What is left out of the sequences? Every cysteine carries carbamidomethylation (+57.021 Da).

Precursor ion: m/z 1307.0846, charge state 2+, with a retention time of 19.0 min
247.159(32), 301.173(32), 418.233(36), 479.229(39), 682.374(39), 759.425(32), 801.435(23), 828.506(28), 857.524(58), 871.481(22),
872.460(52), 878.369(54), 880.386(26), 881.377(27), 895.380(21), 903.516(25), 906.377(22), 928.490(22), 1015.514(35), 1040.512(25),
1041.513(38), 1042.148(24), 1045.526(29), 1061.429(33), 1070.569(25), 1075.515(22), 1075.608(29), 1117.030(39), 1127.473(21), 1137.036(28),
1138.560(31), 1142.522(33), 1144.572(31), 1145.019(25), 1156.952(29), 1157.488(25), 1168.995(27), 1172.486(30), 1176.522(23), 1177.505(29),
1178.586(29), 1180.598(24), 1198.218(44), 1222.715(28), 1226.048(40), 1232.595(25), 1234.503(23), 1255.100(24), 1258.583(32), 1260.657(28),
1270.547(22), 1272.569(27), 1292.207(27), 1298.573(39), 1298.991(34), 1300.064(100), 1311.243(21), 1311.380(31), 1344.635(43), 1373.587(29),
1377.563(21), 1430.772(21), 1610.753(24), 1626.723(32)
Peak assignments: b8 871.481, y7 878.369, b9 928.490, b10 1015.514, y19-NH3^2+ 1061.429, b11-H2O 1144.572, y10 1177.505, p-NH3^2+ 1298.573
Top hit: YVVISHTAGSFCNSPDSCEQQAR - weak
Observed mass: 2612.155 Da

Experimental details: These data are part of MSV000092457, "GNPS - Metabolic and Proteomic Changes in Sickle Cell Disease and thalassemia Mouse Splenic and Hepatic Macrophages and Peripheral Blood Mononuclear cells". The specimen is from Mus musculus. Sample details: material: spleen macrophages; health: beta-thalassemia; genotype: Hbbth3/+ (heterozygous beta1/beta2 globin deletion). The protein sample was treated with trypsin for digestion. Instrument: timsTOF Pro 2.